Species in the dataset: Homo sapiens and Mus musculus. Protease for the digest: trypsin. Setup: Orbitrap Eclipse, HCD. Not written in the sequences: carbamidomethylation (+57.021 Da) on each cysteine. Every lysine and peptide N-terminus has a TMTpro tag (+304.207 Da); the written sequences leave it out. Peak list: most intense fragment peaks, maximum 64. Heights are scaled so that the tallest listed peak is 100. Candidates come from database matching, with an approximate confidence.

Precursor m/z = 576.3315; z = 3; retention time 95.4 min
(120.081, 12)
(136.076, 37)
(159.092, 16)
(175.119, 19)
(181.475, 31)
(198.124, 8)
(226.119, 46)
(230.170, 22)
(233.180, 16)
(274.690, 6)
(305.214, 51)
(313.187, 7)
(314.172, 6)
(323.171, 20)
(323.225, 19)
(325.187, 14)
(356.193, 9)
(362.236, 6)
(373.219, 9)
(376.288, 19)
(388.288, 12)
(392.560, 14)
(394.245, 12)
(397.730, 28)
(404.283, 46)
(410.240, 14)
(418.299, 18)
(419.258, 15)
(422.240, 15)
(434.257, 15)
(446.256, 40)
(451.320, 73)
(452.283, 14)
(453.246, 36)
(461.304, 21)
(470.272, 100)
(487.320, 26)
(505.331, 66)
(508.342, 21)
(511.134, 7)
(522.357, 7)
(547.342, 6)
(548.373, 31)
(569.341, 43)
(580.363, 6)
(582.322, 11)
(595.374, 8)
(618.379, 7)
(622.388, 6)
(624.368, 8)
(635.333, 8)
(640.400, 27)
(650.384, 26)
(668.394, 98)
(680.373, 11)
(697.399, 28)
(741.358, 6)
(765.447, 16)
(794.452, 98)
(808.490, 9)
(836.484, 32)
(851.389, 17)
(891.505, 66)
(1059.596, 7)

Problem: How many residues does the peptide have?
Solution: It has 13 residues.

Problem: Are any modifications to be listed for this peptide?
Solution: None to report.

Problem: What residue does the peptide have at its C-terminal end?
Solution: R, arginine.

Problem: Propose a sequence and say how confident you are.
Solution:
1. VTYPAPPQVPPTR 99%

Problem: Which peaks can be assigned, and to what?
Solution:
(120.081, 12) none
(136.076, 37) immonium Y
(159.092, 16) none
(175.119, 19) y1
(181.475, 31) none
(198.124, 8) PQ-CO internal
(226.119, 46) PQ internal
(230.170, 22) none
(233.180, 16) none
(274.690, 6) none
(305.214, 51) whole tag
(313.187, 7) none
(314.172, 6) none
(323.171, 20) PPQ internal
(323.225, 19) none
(325.187, 14) PQV internal
(356.193, 9) y3-NH3
(362.236, 6) none
(373.219, 9) y3
(376.288, 19) a1
(388.288, 12) none
(392.560, 14) none
(394.245, 12) none
(397.730, 28) y7++
(404.283, 46) b1
(410.240, 14) none
(418.299, 18) none
(419.258, 15) none
(422.240, 15) PPQV internal
(434.257, 15) none
(446.256, 40) y8++
(451.320, 73) none
(452.283, 14) none
(453.246, 36) y4-NH3
(461.304, 21) none
(470.272, 100) y4
(487.320, 26) b2-H2O
(505.331, 66) b2
(508.342, 21) none
(511.134, 7) none
(522.357, 7) none
(547.342, 6) none
(548.373, 31) none
(569.341, 43) y5
(580.363, 6) none
(582.322, 11) none
(595.374, 8) none
(618.379, 7) none
(622.388, 6) none
(624.368, 8) none
(635.333, 8) none
(640.400, 27) a3
(650.384, 26) b3-H2O
(668.394, 98) b3
(680.373, 11) y6-NH3
(697.399, 28) y6
(741.358, 6) none
(765.447, 16) b4
(794.452, 98) y7
(808.490, 9) a5
(836.484, 32) b5
(851.389, 17) none
(891.505, 66) y8
(1059.596, 7) y10

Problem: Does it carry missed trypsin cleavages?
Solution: Missed sites: 0.

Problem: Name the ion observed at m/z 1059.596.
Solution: The ion y10 accounts for m/z 1059.596: the last 10 residues (PAPPQVPPTR), charge 1+.